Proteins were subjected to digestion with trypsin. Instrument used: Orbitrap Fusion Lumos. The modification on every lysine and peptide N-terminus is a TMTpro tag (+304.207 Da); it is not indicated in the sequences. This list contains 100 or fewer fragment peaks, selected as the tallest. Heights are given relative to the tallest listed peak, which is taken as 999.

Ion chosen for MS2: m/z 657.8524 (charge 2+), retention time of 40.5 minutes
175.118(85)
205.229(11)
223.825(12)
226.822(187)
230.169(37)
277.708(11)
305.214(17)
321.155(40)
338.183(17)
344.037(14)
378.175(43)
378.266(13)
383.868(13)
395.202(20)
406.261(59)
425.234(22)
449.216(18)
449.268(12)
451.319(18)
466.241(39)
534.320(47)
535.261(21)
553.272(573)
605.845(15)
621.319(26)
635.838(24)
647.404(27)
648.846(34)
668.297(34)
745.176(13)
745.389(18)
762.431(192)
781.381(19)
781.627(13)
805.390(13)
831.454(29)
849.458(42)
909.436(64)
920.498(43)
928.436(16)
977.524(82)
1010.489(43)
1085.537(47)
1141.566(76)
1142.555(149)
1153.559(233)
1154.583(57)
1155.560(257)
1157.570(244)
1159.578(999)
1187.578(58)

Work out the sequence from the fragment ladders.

The uncharged mass of the precursor at m/z 657.8524 (2+) is 1313.690 Da.

The y-ion series, read from the C-terminus, with a start of 19.018 (water plus a proton):
y1 175.118: +156.100 = R
y2 338.183: +163.065 = Y
y3 395.202: +57.019 = G
y4 466.241: +71.039 = A
y5 553.272: +87.031 = S
y6 668.297: +115.025 = D
y7 781.381: +113.084 = L/I
y8 909.436: +128.055 = Q
Gap between the last y ion and the whole peptide (MH+): 405.26 = T with the terminal +304.21

b ions: N-terminus first, starting mass one proton (1.007):
b1 406.261: +405.254 = T with the terminal +304.21
b2 534.320: +128.059 = Q
b3 647.404: +113.084 = L/I
b4 762.431: +115.027 = D
b5 849.458: +87.027 = S
b6 920.498: +71.040 = A
b7 977.524: +57.026 = G
Delta mass, final b ion to full peptide (MH+ minus water): 319.16 = a gap that fits R + Y (order open)

Matched peptide: TQLDSAGYR. Calculated mass: 1313.690 Da. The steps do not tell L from I, so the letters chosen there are not shown by the ladders.

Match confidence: 99%
Identified fragments: 553.272 y5, 762.431 b4, 175.118 y1, 977.524 b7, 909.436 y8, 406.261 b1, 534.320 b2, 378.175 y3-NH3, 920.498 b6, 849.458 b5, 321.155 y2-NH3, 466.241 y4, 648.846 prec-H2O 2+, 668.297 y6, 831.454 b5-H2O, 647.404 b3, 535.261 y5-H2O, 395.202 y3, 781.381 y7, 449.216 y4-NH3, 305.214 tag ion, 338.183 y2, 378.266 a1